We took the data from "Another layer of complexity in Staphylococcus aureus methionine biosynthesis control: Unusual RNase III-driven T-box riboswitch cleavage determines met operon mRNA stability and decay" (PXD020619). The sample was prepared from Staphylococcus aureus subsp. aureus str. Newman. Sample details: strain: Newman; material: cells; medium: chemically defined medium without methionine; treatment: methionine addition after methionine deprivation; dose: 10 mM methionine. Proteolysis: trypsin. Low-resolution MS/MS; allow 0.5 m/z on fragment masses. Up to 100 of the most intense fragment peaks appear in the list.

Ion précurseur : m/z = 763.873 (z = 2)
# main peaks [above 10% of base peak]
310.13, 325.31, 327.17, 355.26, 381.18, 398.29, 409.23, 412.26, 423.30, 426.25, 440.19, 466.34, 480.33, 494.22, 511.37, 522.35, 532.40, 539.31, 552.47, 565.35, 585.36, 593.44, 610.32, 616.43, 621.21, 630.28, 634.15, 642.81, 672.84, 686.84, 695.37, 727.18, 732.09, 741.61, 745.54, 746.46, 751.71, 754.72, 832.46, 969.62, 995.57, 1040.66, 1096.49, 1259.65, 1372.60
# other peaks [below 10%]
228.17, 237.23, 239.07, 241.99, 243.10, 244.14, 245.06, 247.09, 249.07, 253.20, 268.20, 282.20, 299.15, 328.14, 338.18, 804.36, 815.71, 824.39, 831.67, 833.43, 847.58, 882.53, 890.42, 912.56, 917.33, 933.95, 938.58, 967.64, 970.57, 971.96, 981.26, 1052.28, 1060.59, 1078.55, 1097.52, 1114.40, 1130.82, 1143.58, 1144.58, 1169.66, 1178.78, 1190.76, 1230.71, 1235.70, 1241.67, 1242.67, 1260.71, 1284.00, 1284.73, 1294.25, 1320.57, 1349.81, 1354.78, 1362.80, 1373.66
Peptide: LEDEAHHYTYIK(+8.01) (very high)
Modifications: a heavy SILAC label on K12
Molecular formula: C63[13C]6H99N15[15N]2O22
Monoisotopic mass: 1525.7293 Da
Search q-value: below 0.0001
Measured neutral mass: 1525.731 Da
Order not shown by the fragments: L1-E2, H7-Y8
Explained peaks: 268.20 is y(2) | 532.40 is y(4) | 832.46 is y(6) | 969.62 is y(7) | 1040.66 is y(8) | 1169.66 is y(9) | 585.36 is y(9)++ | 1284.73 is y(10) | 642.81 is y(10)++ | 243.10 is b(2) | 995.57 is b(8) | 1096.49 is b(9) | 1259.65 is b(10) | 630.28 is b(10)++ | 1372.60 is b(11) | 686.84 is b(11)++ | 1078.55 is b(9)-H2O | 1241.67 is b(10)-H2O | 1354.78 is b(11)-H2O | 695.37 is y(5) or b(6) | 754.72 is precursor-H2O++ | 833.43 is y(6) M+1 | 970.57 is y(7) M+1 | 1097.52 is b(9) M+1 | 1242.67 is b(10)-H2O M+1 | 1260.71 is b(10) M+1 | 1373.66 is b(11) M+1